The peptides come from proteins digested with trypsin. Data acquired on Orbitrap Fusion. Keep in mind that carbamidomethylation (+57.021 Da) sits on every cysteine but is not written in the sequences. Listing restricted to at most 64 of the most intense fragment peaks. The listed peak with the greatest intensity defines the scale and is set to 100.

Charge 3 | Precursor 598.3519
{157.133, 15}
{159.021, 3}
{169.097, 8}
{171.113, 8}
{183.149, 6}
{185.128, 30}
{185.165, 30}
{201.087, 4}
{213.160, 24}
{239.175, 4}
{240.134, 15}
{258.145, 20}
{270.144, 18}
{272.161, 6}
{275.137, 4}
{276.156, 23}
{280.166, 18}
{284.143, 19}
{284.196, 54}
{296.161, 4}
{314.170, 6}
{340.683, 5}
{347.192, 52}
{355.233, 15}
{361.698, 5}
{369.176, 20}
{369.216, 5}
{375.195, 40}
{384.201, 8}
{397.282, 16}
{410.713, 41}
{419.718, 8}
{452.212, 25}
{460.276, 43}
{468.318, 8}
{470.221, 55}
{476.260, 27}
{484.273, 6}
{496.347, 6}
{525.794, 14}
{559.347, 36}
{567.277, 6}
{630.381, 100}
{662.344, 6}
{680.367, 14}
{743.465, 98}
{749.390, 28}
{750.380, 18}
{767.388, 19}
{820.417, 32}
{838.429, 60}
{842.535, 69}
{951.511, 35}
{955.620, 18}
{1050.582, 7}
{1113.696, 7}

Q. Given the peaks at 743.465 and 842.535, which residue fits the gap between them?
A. A residue mass of 99.068, that of valine (V), matches the observed gap of 99.070.

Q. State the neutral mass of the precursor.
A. Take the m/z, subtract 1.00728, multiply what remains by 3, and you get 1792.034 Da.

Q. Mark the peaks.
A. y6 at 630.38, y7 at 743.47, y8 at 842.54, b9 at 838.43, b5 at 470.22, internal-ALV at 284.20, y3 at 347.19, y4 at 460.28, y5 at 559.35, b10 at 951.51, b9-H2O at 820.42, internal-LV-CO at 185.17, internal-AL at 185.13, b8-H2O at 749.39, b5-H2O at 452.21, internal-LV at 213.16, y2 at 276.16, b4 at 369.18, y2-H2O at 258.15, b8 at 767.39, y9 at 955.62, internal-ALVL at 397.28, internal-AVLA at 355.23, internal-AL-CO at 157.13, b3 at 240.13, b7 at 680.37, b2 at 169.10, internal-AV at 171.11, y11 at 1113.70, b11 at 1050.58, internal-LAE at 314.17, internal-LSA at 272.16, b7-H2O at 662.34, b6 at 567.28, internal-PLSA at 369.22, internal-AE at 201.09, internal-LAE-H2O at 296.16

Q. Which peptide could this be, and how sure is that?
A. {"PAAETPLSALVLAVLAEK": "very high"}